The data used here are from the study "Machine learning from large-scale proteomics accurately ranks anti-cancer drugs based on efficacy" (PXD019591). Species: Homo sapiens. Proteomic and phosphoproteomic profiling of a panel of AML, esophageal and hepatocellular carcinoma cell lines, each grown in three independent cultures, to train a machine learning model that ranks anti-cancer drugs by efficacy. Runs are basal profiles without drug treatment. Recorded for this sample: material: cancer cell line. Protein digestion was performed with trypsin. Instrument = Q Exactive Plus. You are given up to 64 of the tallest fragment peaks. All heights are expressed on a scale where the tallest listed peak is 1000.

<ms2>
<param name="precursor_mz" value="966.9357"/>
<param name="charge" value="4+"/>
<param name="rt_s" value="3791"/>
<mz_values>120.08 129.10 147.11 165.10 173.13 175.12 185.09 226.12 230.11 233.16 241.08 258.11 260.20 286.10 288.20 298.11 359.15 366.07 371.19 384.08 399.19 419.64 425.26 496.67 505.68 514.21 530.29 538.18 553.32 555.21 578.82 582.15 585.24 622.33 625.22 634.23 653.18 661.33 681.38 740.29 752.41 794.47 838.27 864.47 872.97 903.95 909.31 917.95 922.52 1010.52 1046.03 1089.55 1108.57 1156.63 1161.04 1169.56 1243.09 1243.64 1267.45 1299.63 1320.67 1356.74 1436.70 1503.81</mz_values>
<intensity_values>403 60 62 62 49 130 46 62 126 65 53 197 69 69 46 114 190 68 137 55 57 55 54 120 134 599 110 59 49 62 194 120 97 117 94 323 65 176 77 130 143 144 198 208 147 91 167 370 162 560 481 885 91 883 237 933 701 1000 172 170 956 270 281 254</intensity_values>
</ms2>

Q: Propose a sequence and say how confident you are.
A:
  NNS(ph)GEAGGAATQELFC(cam)SAC(cam)DQLFLSPHQLQQHLR: 99%

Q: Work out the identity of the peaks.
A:
y(1)	175.12
y(2)	288.20
y(3)	425.26
y(4)	553.32
y(5)	681.38
y(7)	922.52
y(8)(2+)	530.29
y(9)	1156.63
y(9)(2+)	578.82
y(10)(2+)	622.33
y(11)	1356.74
y(12)	1503.81
y(12)(2+)	752.41
y(14)(2+)	872.97
y(16)(2+)	1010.52
y(17)(2+)	1046.03
y(18)(2+)	1089.55
y(19)(2+)	1169.56
y(20)(2+)	1243.09
y(21)(2+)	1299.63
b(5)	582.15
b(6)	653.18
b(9)	838.27
b(10)	909.31
b(13)	1267.45
y(14)-17(2+)	864.47
y(19)-17(2+)	1161.04
b(3)-98	298.11
b(6)-98	555.21
b(9)-98	740.29
internal SP	185.09
internal TQ	230.11
internal QE	258.11
internal TQE	359.15
internal QEL	371.19
F immonium	120.08

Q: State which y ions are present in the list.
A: y1, y2, y3, y4, y5, y7, y8, y9, y10, y11, y12, y14, y16, y17, y18, y19, y20 and y21.

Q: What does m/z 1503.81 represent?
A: At m/z 1503.81: y(12), corresponding to the last 12 residues (FLSPHQLQQHLR), charge 1+.

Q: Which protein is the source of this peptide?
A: Zinc finger protein 574 (ZNF574, Q6ZN55), residues 296 to 329.